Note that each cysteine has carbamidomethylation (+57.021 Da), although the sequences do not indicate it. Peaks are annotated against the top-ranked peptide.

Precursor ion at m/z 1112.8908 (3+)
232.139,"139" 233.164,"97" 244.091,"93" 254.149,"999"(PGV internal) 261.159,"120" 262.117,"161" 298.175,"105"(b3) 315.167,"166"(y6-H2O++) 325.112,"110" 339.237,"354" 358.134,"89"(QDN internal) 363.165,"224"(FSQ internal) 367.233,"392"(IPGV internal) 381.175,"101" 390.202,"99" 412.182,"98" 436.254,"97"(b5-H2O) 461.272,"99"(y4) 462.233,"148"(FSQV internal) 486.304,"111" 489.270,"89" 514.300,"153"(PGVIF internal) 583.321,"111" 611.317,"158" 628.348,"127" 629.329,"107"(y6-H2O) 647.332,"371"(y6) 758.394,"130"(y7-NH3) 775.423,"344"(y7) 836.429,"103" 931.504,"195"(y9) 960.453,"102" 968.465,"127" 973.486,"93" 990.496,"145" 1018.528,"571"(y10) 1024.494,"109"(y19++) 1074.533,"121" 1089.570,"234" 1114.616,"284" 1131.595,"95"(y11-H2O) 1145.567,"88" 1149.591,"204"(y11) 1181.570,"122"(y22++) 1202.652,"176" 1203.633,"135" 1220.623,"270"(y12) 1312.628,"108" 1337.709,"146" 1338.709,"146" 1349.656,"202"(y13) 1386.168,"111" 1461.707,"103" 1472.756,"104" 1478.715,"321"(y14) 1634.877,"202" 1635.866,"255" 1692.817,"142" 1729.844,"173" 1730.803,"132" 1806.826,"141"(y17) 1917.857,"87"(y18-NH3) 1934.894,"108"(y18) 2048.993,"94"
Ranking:
  SIPGVIFNFSQVIQDNVEEAMSGVKGENSIK	fairly confident
Mods: none
Formula: C146H234N38O49S
Calculated mass: 3335.6708 Da
Share of listed intensity explained: 53%
Bond coverage: 14 of 30
Protein: Putative Heavy metal efflux pump, CzcA family, Acriflavine resistance protein B (NITMOv2_2410, A0A0K2GCY9)
Species: Nitrospira moscoviensis
Precursor neutral mass: 3335.651 Da

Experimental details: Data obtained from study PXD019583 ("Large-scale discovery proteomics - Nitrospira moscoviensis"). The biological material was derived from Nitrospira moscoviensis. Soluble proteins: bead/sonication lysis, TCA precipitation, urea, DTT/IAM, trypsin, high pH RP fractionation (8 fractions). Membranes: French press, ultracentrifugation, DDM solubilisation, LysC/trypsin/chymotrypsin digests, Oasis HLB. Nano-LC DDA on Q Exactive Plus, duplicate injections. Sample conditions: run type: fraction series; strain: M-1; genome: NZ_CP011801.1; material: cells; medium: NOB mineral salts medium with nitrite; setting: membrane bioreactor, steady state; extract: soluble protein fraction, high pH reversed-phase fractionated; fraction: high pH fraction 8. Enzyme used for proteolysis: trypsin.